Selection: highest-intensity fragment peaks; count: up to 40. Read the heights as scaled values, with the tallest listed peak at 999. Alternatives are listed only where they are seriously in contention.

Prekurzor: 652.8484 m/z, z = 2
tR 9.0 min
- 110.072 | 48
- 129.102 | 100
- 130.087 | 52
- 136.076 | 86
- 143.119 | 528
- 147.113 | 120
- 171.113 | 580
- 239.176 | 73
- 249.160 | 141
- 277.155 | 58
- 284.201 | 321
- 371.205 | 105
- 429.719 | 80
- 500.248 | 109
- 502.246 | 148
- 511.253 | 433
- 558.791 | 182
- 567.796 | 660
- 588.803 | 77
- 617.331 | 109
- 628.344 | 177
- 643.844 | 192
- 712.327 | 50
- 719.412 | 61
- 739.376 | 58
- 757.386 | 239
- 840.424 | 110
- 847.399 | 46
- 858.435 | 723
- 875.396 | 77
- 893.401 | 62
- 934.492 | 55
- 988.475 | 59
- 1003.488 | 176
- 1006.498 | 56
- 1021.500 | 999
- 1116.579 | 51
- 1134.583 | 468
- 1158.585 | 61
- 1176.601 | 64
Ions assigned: 110.072 [imm. H]; 129.102 [y1-H2O]; 130.087 [y1-NH3]; 136.076 [imm. Y]; 143.119 [a2]; 147.113 [y1]; 171.113 [b2]; 249.160 [internal IY-CO]; 277.155 [internal IY]; 284.201 [b3]; 371.205 [y3]; 429.719 [y7++]; 500.248 [y4]; 502.246 [y8-H2O++]; 511.253 [y8++]; 558.791 [y9-H2O++]; 567.796 [y9++]; 617.331 [y10++]; 628.344 [y5]; 643.844 [prec-H2O++]; 739.376 [y6-H2O]; 757.386 [y6]; 840.424 [y7-H2O]; 858.435 [y7]; 934.492 [b8]; 1003.488 [y8-H2O]; 1116.579 [y9-H2O]; 1134.583 [y9]; 1158.585 [b10]
Top candidate: AVIYTEKESHK
Est. probability: 0.99
Next best: -
Mods: none
Error: +3.9 ppm
Matched intensity: 79%
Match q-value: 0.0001
Protein match: GTPase Era (era, A0A1M6A856)
Observed mass: 1303.682 Da

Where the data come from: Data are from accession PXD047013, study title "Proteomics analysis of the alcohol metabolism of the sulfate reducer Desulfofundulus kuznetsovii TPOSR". Species: Desulfofundulus sp. TPOSR. Sample conditions: strain: TPOSR (DSM 110707); genome: GCF_011393055.1; material: cells; treatment: lactate (20 mM) as electron donor; time: mid-exponential phase. Proteins were proteolysed with trypsin. Mass spectrometer Orbitrap Exploris 480, fragmentation HCD.